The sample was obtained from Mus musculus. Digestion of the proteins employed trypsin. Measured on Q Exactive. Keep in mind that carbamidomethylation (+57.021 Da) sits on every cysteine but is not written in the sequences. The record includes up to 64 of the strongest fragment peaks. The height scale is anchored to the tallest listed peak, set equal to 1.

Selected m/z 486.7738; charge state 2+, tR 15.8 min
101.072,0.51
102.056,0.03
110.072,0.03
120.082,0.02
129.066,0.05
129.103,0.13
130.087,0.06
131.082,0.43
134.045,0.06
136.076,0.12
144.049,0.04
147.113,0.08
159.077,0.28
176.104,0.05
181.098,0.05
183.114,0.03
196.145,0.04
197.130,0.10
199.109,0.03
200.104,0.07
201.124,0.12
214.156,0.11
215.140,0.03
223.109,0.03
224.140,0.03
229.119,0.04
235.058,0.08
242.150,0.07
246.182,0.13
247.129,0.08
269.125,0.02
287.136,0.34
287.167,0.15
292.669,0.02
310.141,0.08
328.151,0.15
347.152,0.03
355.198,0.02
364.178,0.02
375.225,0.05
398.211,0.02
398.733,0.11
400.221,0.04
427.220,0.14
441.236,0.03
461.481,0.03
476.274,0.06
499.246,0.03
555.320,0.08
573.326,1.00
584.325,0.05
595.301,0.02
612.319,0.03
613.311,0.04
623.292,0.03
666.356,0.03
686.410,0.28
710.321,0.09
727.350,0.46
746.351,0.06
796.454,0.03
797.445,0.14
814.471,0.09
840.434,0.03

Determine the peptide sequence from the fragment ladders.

The precursor at m/z 486.7738, charge 2+, has a neutral mass of 971.533 Da.

The y ladder begins at 19.018 (water plus a proton) and is read from the C-terminus:
y1 147.113: +128.095 = K
y2 246.182: +99.069 = V
y3 375.225: +129.043 = E
y4 476.274: +101.049 = T
y5 573.326: +97.052 = P
y6 686.410: +113.084 = L/I
y7 814.471: +128.061 = Q
Gap from the last y ion to MH+: 158.07 = possibly A + S, or G + T

For the b series, read from the N-terminus and start from a proton (1.007):
b2 159.077: +158.070 = possibly A + S, or G + T
b3 287.136: +128.059 = Q
b4 400.221: +113.085 = L/I

Partial sequence: [158.070 Da]QLPTEVK. Leu and Ile weigh the same, so both are written L.

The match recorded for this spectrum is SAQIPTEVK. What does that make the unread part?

SA accounts for the 158.070 gap (calc. 158.069).
Its calculated mass is 971.529 Da, and the precursor gives 971.533.

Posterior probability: 99%
Interpreted peaks: 101.072 [Q immonium]; 102.056 [E immonium]; 129.103 [y1-18]; 130.087 [y1-17]; 131.082 [a2]; 147.113 [y1]; 159.077 [b2]; 181.098 [int(PT-18)]; 199.109 [int(PT)]; 200.104 [int(AQ)]; 201.124 [int(EV-28)]; 214.156 [int(QI-28)]; 229.119 [int(EV)]; 242.150 [int(QI)]; 246.182 [y2]; 269.125 [b3-18]; 287.136 [b3]; 287.167 [y5^2]; 310.141 [int(PTE-18)]; 328.151 [int(PTE)]; 375.225 [y3]; 398.733 [y7-18^2]; 400.221 [b4]; 427.220 [int(PTEV)]; 441.236 [int(IPTE)]; 476.274 [y4]; 555.320 [y5-18]; 573.326 [y5]; 686.410 [y6]; 796.454 [y7-18]; 797.445 [y7-17]; 814.471 [y7]